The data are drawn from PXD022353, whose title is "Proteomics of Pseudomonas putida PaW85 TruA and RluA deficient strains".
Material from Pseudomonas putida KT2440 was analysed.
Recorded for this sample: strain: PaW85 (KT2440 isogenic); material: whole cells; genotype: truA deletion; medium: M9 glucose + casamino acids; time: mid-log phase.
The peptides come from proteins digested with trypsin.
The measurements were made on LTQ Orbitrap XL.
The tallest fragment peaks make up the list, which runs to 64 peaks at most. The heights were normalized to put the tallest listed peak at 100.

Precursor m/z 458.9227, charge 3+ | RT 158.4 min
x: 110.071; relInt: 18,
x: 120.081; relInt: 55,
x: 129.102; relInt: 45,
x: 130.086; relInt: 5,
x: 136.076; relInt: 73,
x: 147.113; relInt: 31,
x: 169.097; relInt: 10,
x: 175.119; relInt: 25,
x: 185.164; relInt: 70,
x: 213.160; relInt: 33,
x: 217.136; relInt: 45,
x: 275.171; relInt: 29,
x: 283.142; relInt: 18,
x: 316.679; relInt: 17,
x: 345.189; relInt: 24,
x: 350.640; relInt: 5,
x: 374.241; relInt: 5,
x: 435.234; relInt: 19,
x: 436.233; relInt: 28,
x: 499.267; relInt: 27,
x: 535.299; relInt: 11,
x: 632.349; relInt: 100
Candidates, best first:
#1 IVFPANTPVNFR [0.85]
Elemental formula: C65H99N17O16
Calculated monoisotopic mass: 1373.7456 Da
Error: +0.5 ppm
Matched intensity: 57%
Cleavages seen: 5 of 11
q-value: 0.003
Neutral mass: 1373.746 Da
Order taken from the database: I1-V2, F3-T7, N10-F11
Identified fragments: 120.081 (immonium F), 169.097 (int PA), 175.119 (y1), 185.164 (a2), 213.160 (b2), 283.142 (int PAN), 316.679 (y5^2+), 436.233 (y3), 499.267 (y9-18^2+), 535.299 (y4), 632.349 (y5)